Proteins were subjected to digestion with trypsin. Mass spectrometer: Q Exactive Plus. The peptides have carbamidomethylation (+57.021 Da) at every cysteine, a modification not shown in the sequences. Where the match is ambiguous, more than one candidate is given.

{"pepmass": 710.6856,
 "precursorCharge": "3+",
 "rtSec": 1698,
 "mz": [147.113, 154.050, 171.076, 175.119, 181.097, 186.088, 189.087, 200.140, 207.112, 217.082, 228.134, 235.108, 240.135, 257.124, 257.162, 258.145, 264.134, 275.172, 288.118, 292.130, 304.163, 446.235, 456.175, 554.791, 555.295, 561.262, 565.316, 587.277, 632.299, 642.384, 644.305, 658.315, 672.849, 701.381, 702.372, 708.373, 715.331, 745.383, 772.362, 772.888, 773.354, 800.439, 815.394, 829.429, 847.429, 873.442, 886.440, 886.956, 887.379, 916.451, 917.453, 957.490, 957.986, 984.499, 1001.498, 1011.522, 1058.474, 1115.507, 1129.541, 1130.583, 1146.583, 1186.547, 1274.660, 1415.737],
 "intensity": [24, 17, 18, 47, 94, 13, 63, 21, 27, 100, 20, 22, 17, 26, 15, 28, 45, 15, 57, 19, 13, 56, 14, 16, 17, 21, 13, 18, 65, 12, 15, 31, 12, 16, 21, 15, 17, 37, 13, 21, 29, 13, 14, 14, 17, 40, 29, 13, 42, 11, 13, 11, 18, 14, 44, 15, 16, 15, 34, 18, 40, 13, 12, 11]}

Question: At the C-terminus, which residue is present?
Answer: That is arginine (R).

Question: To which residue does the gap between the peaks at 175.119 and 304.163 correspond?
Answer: Measured gap 129.044 versus residue mass 129.043: a match to glutamate (E).

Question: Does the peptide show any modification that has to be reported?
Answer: No.

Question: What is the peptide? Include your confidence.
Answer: SEAANLEASQKQQIADAAER, 99%

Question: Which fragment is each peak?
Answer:
ion	m/z
y1 +R	175.119
y2 +E	304.163
y4 +AA	446.235
y5 +D	561.262
y6 +A	632.299
y7 +I	745.383
y8 +Q	873.442
y9 +Q	1001.498
y12^2 +SQK	672.849
y13 +A	1415.737
y13^2	708.373
y14^2 +E	772.888
y15^2 +L	829.429
y16^2 +N	886.440
y18^2 +AA	957.490
b2 +SE	217.082
b3 +A	288.118
b7	715.331
b11	1129.541
b5-NH3	456.175
a2	189.087
AN internal	186.088
NL-CO internal	200.140
NL internal	228.134
QQ internal	257.124
QK internal	257.162
y18^2 isotope	957.986

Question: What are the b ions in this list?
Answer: b2, b3, b7 and b11.

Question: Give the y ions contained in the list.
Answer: y1, y2, y4, y5, y6, y7, y8, y9, y12, y13, y14, y15, y16 and y18.

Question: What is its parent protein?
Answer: EF-hand domain-containing protein (PTTT1_LOCUS53768, A0A8J9X9B1), residues 77 to 96.

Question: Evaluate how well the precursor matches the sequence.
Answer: Compared with the calculated m/z (710.6856), the error amounts to 0.0 ppm.